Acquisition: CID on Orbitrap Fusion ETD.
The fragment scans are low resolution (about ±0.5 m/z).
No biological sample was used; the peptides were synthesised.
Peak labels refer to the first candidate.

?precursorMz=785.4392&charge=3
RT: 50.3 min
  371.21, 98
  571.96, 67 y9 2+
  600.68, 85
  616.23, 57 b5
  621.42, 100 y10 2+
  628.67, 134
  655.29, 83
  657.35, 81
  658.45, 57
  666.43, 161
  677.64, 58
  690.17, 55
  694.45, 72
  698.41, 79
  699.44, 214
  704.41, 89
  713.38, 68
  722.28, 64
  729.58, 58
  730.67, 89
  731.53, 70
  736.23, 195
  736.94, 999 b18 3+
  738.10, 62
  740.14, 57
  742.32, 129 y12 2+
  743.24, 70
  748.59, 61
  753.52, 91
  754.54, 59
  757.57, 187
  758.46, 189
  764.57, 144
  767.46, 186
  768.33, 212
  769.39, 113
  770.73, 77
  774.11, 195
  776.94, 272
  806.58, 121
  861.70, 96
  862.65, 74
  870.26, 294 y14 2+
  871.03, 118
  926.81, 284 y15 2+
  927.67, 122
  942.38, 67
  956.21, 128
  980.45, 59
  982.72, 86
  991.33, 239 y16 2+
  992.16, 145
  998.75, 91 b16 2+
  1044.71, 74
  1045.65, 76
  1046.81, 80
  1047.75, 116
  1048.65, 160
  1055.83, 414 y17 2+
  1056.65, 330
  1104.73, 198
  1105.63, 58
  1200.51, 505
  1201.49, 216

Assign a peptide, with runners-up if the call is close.
1. FPEEIQQQIVRETFHLVLK 90%

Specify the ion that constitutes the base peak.
m/z 736.94 is due to b18 3+, that is, the first 18 residues (FPEEIQQQIVRETFHLVL), charge 3+.

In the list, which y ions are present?
y9, y10, y12, y14, y15, y16 and y17.

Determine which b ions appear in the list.
b5, b16 and b18.